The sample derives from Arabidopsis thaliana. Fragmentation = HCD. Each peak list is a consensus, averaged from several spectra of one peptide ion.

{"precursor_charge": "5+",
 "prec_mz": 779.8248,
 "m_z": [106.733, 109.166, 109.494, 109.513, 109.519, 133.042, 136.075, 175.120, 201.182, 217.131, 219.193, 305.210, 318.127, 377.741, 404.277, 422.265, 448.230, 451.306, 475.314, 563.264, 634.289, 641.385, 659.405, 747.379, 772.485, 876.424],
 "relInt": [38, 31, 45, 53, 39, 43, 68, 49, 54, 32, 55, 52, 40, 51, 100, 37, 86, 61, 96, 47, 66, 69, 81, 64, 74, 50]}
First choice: (+304.21)-VAPSLAAGC(+57.02)TAILK(+304.21)PSELASVTC(+57.02)LELADIC(+57.02)R (0.90)
Mods: an iTRAQ 8-plex tag on the N-terminus, carbamidomethylation on C9, an iTRAQ 8-plex tag on K14, carbamidomethylation on C23 and carbamidomethylation on C30; Molecular formula: C154[13C]14H288N44[15N]2O52S3; Explained intensity: 62%; From protein: Aminoaldehyde dehydrogenase ALDH10A8, chloroplastic (ALDH10A8, Q9S795); Location: 172-202; Species: Arabidopsis thaliana
Assigned peaks:
immonium C(cam): 133.042
y1+: 175.120
tag ion: 305.210
y2-NH3+: 318.127
b1+: 404.277
y3+: 448.230
b2+: 475.314
y4+: 563.264
y5+: 634.289
b4-H2O+: 641.385
b4+: 659.405
y6+: 747.379
b5+: 772.485
y7+: 876.424